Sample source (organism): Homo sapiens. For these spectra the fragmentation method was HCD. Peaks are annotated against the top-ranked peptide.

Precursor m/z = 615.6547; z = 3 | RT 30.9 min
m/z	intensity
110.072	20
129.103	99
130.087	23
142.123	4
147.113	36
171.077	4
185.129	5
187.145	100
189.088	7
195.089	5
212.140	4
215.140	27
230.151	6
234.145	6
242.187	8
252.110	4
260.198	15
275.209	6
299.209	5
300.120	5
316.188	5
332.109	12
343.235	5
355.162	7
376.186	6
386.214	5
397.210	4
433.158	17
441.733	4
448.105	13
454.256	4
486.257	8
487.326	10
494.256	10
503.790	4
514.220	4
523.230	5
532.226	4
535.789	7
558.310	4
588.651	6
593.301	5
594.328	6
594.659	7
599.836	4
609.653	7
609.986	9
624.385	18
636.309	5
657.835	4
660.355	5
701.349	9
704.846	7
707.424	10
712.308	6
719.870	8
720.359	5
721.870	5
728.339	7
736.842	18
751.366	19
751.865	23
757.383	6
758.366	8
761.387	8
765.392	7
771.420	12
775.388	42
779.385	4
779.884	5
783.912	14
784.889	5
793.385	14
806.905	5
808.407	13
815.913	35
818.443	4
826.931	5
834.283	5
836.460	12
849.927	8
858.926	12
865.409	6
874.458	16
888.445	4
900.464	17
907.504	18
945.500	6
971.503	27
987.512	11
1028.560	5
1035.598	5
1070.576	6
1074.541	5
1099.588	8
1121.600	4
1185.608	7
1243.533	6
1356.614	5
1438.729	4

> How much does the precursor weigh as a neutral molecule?
The value is 1843.942 Da, the product of (m/z − 1.00728) and 3.

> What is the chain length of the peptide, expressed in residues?
Number of residues: 16.

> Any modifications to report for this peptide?
Yep: oxidation on M11.

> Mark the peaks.
147.113 [y1] | 260.198 [y2] | 187.145 [y3++] | 487.326 [y4] | 624.385 [y5] | 771.420 [y6] | 386.214 [y6++] | 900.464 [y7] | 971.503 [y8] | 486.257 [y8++] | 1070.576 [y9] | 535.789 [y9++] | 1185.608 [y10] | 593.301 [y10++] | 701.349 [y12++] | 751.865 [y13++] | 808.407 [y14++] | 858.926 [y15++] | 230.151 [b2] | 343.235 [b3] | 660.355 [b6] | 775.388 [b7] | 874.458 [b8] | 945.500 [b9] | 1074.541 [b10] | 736.842 [b13++] | 793.385 [b14++] | 849.927 [b15++] | 129.103 [y1-H2O] | 130.087 [y1-NH3] | 242.187 [y2-H2O] | 707.424 [y6-CH4SO] | 441.733 [y7-H2O++] | 907.504 [y8-CH4SO] | 454.256 [y8-CH4SO++] | 503.790 [y9-CH4SO++] | 1121.600 [y10-CH4SO] | 1438.729 [y13-CH4SO] | 719.870 [y13-CH4SO++] | 826.931 [y15-CH4SO++] | 212.140 [b2-H2O] | 757.383 [b7-H2O] | 758.366 [b7-NH3] | 609.653 [parent-H2O+++] | 609.986 [parent-NH3+++] | 171.077 [internal-TS-H2O] | 189.088 [internal-TS] | 215.140 [internal-TI] | 252.110 [internal-HN] | 316.188 [internal-TIT] | 332.109 [internal-SED] | 433.158 [internal-TSED] | 110.072 [Imm-H]

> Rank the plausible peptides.
KTITSEDVAEM(+15.99)HNILK
ID confidence: 99%
Other possibilities: none